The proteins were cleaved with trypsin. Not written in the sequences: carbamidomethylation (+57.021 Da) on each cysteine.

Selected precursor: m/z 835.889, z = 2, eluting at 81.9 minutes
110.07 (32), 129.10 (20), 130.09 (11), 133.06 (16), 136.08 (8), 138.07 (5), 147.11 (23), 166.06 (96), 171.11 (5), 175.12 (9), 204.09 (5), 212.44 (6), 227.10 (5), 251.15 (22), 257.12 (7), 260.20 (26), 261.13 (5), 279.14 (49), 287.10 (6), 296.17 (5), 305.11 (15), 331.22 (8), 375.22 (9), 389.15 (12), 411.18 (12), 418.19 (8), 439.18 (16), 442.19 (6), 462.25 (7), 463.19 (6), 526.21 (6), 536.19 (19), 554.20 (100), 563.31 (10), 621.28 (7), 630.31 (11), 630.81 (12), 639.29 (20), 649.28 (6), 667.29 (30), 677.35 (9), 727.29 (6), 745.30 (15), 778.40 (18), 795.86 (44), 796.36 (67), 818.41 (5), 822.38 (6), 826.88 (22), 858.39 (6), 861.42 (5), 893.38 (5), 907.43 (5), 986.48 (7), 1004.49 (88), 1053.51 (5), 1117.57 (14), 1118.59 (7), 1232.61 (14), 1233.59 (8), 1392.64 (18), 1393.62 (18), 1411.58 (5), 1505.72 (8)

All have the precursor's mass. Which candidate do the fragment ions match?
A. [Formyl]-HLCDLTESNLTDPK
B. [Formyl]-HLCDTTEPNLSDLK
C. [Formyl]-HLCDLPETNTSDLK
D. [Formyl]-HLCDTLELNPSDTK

C ([Formyl]-HLCDLPETNTSDLK).

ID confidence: very likely, 90%
Fragment ions:
* 110.07 = H immonium
* 129.10 = y1-H2O
* 130.09 = y1-NH3
* 138.07 = a1
* 147.11 = y1
* 166.06 = b1
* 227.10 = int. PE
* 251.15 = a2
* 260.20 = y2
* 261.13 = b2-H2O
* 279.14 = b2
* 375.22 = y3
* 389.15 = int. LCD
* 411.18 = a3
* 439.18 = b3
* 442.19 = int. PETN
* 462.25 = y4
* 536.19 = b4-H2O
* 554.20 = b4
* 563.31 = y5
* 639.29 = a5
* 649.28 = b5-H2O
* 667.29 = b5
* 677.35 = y6
* 778.40 = y7
* 826.88 = precursor-H2O++
* 893.38 = b7
* 907.43 = y8
* 986.48 = y9-H2O
* 1004.49 = y9
* 1117.57 = y10
* 1232.61 = y11
* 1392.64 = y12
* 1411.58 = b12
* 1505.72 = y13